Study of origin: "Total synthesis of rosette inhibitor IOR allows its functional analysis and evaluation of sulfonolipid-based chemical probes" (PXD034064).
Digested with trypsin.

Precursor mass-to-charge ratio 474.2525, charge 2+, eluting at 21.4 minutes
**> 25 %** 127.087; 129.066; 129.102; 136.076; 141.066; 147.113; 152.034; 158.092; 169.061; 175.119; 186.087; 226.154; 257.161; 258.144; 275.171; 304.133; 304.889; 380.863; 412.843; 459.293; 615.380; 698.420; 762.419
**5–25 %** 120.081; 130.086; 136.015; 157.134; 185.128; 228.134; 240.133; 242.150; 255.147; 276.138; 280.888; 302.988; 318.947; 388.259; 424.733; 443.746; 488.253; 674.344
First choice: GQM(+15.99)GVAIQK, high
Formula: C39H70N12O13S
Calculated monoisotopic mass: 946.4906 Da
Precursor error: -0.2 ppm
Matched intensity: 47%
Cleavages seen: 6 of 8
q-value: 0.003
Taxon: Salpingoeca rosetta
Explained peaks: {"129.102": "y1-H2O", "130.086": "y1-NH3", "147.113": "y1", "158.092": "a2", "169.061": "b2-NH3", "186.087": "b2", "228.134": "int GVA", "257.161": "y2-H2O", "258.144": "y2-NH3", "275.171": "y2", "304.133": "int M(+15.99)GV", "388.259": "y3", "459.293": "y4", "615.380": "y6", "698.420": "y7-CH4SO", "762.419": "y7"}